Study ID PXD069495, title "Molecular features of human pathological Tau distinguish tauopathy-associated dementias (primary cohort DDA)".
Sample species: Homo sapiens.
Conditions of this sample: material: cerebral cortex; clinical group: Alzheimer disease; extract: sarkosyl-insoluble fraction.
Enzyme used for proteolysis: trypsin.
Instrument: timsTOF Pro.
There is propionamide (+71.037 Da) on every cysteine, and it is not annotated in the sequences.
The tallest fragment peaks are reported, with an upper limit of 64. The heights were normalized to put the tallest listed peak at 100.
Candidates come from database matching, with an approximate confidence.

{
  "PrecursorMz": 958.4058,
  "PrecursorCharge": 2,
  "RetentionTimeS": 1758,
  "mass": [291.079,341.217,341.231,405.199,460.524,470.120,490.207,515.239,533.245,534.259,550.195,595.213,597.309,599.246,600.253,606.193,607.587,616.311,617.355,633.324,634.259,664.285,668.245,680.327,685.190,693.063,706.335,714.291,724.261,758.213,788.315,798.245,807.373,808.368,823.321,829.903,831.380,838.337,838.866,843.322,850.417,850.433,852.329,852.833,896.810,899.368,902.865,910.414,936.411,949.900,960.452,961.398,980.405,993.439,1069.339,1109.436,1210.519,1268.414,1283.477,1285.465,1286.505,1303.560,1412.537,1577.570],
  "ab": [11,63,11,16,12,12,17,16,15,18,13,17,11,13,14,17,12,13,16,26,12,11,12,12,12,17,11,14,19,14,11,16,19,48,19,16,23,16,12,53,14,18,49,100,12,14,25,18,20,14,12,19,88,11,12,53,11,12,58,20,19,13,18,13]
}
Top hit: IVQYECEGDTCQEEK (prob. 99%)
Mods: only the fixed ones | Calculated monoisotopic mass: 1914.7975 Da | Share of listed intensity explained: 38% | Bond coverage: 8 of 14 | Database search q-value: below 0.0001 | From protein: BRCA1-associated protein (BRAP, Q7Z569) | Protein positions: 386-400 | Measured neutral mass: 1914.797 Da | Residues the ladder does not order: I1-V2, D9-Q12, E13-K15
Matched peaks:
b3: 341.217
y3: 405.199
y4-18: 515.239
b5: 633.324
y12(2+): 788.315
b6: 807.373
y13-18(2+): 843.322
y13(2+): 852.329
b7: 936.411
precursor-17(2+): 949.900
y8: 980.405
b8: 993.439
y9: 1109.436
y10: 1283.477
y11: 1412.537